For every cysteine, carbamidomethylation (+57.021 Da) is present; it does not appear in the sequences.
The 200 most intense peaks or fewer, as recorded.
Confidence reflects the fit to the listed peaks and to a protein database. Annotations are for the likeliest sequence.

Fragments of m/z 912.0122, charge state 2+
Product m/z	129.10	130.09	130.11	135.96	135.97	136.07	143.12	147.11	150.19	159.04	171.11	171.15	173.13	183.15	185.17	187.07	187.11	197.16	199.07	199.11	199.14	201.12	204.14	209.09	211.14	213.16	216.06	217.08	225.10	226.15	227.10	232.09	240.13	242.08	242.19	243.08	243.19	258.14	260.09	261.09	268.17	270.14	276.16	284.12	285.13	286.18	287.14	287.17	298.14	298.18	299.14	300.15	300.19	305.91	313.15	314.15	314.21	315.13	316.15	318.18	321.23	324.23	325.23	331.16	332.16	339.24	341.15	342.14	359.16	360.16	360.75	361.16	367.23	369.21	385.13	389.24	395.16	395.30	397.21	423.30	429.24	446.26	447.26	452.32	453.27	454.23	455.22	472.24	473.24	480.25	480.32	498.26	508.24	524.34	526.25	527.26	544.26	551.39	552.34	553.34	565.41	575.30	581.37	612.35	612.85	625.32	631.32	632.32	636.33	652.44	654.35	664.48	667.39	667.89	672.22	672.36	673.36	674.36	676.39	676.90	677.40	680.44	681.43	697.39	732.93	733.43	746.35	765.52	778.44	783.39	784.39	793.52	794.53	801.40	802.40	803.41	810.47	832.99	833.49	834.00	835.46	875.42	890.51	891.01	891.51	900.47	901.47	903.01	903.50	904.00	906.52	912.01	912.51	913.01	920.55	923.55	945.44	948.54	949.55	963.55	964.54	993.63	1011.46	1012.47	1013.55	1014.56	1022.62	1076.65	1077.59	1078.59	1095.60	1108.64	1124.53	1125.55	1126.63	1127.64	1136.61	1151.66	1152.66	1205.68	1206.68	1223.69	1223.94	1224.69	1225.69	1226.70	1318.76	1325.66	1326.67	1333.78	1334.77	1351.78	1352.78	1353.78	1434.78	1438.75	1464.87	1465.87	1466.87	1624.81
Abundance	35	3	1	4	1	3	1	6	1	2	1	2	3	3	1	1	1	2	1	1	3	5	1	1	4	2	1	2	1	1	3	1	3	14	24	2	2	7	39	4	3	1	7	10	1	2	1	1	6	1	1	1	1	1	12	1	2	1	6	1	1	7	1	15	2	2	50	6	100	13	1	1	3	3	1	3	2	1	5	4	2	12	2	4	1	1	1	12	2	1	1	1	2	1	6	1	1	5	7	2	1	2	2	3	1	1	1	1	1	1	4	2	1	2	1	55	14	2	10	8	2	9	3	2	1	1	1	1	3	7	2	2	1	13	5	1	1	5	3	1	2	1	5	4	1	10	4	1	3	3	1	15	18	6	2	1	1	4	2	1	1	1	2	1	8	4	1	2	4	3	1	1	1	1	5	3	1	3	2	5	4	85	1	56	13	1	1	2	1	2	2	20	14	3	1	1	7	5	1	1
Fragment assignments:
| m/z | ion |
|---|---|
| 147.11 | y(1) |
| 276.16 | y(2) |
| 389.24 | y(3) |
| 446.26 | y(4) |
| 575.30 | y(5) |
| 672.36 | y(6) |
| 801.40 | y(7) |
| 900.47 | y(8) |
| 1013.55 | y(9) |
| 1126.63 | y(10) |
| 1223.69 | y(11) |
| 612.35 | y(11)++ |
| 1351.78 | y(12) |
| 676.39 | y(12)++ |
| 1464.87 | y(13) |
| 732.93 | y(13)++ |
| 832.99 | y(15)++ |
| 159.04 | b(1) |
| 260.09 | b(2) |
| 359.16 | b(3) |
| 472.24 | b(4) |
| 697.39 | b(6) |
| 810.47 | b(7) |
| 923.55 | b(8) |
| 1022.62 | b(9) |
| 1151.66 | b(10) |
| 1434.78 | b(13) |
| 129.10 | y(1)-H2O |
| 130.09 | y(1)-NH3 |
| 258.14 | y(2)-H2O |
| 429.24 | y(4)-NH3 |
| 654.35 | y(6)-H2O |
| 783.39 | y(7)-H2O |
| 1205.68 | y(11)-H2O |
| 1333.78 | y(12)-H2O |
| 1334.77 | y(12)-NH3 |
| 667.39 | y(12)-H2O++ |
| 667.89 | y(12)-NH3++ |
| 242.08 | b(2)-H2O |
| 341.15 | b(3)-H2O |
| 454.23 | b(4)-H2O |
| 906.52 | b(8)-NH3 |
| 232.09 | a(2) |
| 331.16 | a(3) |
| 903.01 | precursor-H2O++ |
| 903.50 | precursor-NH3++ |
| 912.01 | precursor++ |
| 143.12 | internal GL-CO |
| 171.11 | internal GL |
| 173.13 | internal TV-CO |
| 183.15 | internal PL-CO |
| 185.17 | internal VI-CO |
| 187.07 | internal EG |
| 199.11 | internal EP-CO |
| 201.12 | internal TV |
| 209.09 | internal EP-H2O |
| 211.14 | internal PL |
| 213.16 | internal VI |
| 226.15 | internal KP |
| 227.10 | internal EP |
| 242.19 | internal IK |
| 284.12 | internal PEG |
| 300.15 | internal EGL |
| 314.21 | internal TVI |
| 324.23 | internal PLL |
| 339.24 | internal IKP |
| 397.21 | internal PEGL |
| 423.30 | internal PLLV |
| 452.32 | internal IKPL |
| 455.22 | internal VEPE |
| 526.25 | internal PEGLE |
| 552.34 | internal PLLVE |
| 130.11 | y(1)-H2O isotope |
| 243.08 | b(2)-H2O isotope |
| 243.19 | internal IK isotope |
| 261.09 | b(2) isotope |
| 285.13 | internal PEG isotope |
| 325.23 | internal PLL isotope |
| 332.16 | a(3) isotope |
| 360.16 | b(3) isotope |
| 361.16 | b(3) 2nd isotope |
| 447.26 | y(4) isotope |
| 473.24 | b(4) isotope |
| 527.26 | internal PEGLE isotope |
| 553.34 | internal PLLVE isotope |
| 612.85 | y(11)++ isotope |
| 673.36 | y(6) isotope |
| 674.36 | y(6) 2nd isotope |
| 676.90 | y(12)++ isotope |
| 677.40 | y(12)++ 2nd isotope |
| 733.43 | y(13)++ isotope |
| 784.39 | y(7)-H2O isotope |
| 802.40 | y(7) isotope |
| 803.41 | y(7) 2nd isotope |
| 833.49 | y(15)++ isotope |
| 834.00 | y(15)++ 2nd isotope |
| 901.47 | y(8) isotope |
| 904.00 | precursor-NH3++ isotope |
| 912.51 | precursor++ isotope |
| 913.01 | precursor++ 2nd isotope |
| 1014.56 | y(9) isotope |
| 1127.64 | y(10) isotope |
| 1152.66 | b(10) isotope |
| 1206.68 | y(11)-H2O isotope |
| 1224.69 | y(11) isotope |
| 1225.69 | y(11) 2nd isotope |
| 1226.70 | y(11) 3rd isotope |
| 1352.78 | y(12) isotope |
| 1353.78 | y(12) 2nd isotope |
| 1465.87 | y(13) isotope |
| 1466.87 | y(13) 2nd isotope |
Proposed peptide: (+43.01)-DTVIKPLLVEPEGLEK
Chance of being right: 90%
Calculated mass: 1822.0088 Da
Error: +0.6 ppm
Share of listed intensity explained: 84%
Backbone bonds with an ion: 15 of 15
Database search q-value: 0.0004
Protein: Alpha-2-macroglobulin (A2M, P01023)
Protein positions: 897-912
Precursor neutral mass: 1822.010 Da

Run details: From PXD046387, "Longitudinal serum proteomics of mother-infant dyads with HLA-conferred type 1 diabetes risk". This one is from Homo sapiens. Peptides were generated by digestion with trypsin. Mass spectrometer Q Exactive HF, fragmentation HCD.